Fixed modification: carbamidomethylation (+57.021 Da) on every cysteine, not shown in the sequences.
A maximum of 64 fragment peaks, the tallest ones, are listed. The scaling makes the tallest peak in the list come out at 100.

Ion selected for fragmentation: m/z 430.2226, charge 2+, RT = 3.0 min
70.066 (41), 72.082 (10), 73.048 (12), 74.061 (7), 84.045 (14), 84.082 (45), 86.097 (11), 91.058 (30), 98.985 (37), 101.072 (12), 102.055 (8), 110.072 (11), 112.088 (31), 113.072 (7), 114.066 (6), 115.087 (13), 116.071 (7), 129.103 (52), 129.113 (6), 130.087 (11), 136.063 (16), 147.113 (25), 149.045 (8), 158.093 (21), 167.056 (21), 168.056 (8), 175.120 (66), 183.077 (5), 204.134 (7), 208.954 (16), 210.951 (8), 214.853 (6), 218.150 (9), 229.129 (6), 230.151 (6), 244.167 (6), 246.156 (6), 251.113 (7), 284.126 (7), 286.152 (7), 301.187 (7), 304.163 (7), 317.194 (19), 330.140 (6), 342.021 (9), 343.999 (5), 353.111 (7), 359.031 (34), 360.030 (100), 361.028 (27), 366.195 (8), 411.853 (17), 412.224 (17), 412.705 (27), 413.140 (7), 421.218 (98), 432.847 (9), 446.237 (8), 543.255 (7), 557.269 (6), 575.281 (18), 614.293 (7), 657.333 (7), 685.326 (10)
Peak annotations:
175.120 y1 +R
246.156 y2 +A
317.194 y3 +A
446.237 y4 +E
575.281 y5 +E
366.195 y6++ +R
543.255 b4
614.293 b5 +A
685.326 b6 +A
158.093 y1-NH3
229.129 y2-NH3
557.269 y5-H2O
101.072 a1
657.333 a6
421.218 parent-H2O++
84.045 E-H2O immonium
102.055 E immonium
112.088 R-NH3 immonium
129.113 R immonium
Putative IDs:
- QREEAAR | 0.90
Mods: none | Molecular formula: C33H58N14O13 | Share of listed intensity explained: 33% | Cleavages seen: 6 of 6 | Measured neutral mass: 858.431 Da

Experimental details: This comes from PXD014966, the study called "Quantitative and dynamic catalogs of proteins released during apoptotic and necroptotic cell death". organism=Homo sapiens. Experimental condition: time: 7 h; method: label-free. The protein sample was treated with trypsin for digestion. Spectra were acquired by HCD fragmentation.